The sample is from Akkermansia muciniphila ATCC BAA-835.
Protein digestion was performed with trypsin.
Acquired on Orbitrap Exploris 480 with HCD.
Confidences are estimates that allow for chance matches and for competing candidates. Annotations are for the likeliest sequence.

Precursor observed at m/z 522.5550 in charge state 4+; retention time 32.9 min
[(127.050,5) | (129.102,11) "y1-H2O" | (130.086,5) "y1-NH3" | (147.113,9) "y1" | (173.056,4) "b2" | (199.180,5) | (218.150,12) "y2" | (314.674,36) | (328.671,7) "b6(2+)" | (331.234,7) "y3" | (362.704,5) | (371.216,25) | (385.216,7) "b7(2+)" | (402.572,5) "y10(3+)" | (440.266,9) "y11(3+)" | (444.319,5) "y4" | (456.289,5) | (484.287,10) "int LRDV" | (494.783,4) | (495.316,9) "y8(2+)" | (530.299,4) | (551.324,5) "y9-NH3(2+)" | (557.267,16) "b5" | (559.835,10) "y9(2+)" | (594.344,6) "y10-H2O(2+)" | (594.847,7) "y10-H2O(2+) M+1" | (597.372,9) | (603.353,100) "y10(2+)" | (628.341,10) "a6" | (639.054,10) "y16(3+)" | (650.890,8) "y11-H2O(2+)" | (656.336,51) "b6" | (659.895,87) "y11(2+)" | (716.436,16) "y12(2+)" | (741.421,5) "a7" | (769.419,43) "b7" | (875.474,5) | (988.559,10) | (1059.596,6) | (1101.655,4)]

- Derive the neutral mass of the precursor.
  Using (m/z − 1.00728) × 4, the mass is 2086.191 Da.

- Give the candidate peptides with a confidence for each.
  - GDLRDVLLSENRFKLLAK 99%

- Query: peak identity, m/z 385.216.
  The identity of the m/z 385.216 peak is b7(2+): the first 7 residues (GDLRDVL), charge 2+.

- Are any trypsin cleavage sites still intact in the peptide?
  Uncut after R4, R12 and K14; total 3.

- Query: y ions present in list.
  y1, y2, y3, y4, y8, y9, y10, y11, y12 and y16.

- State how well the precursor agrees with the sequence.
  +0.5 ppm, based on a calculated m/z of 522.5547.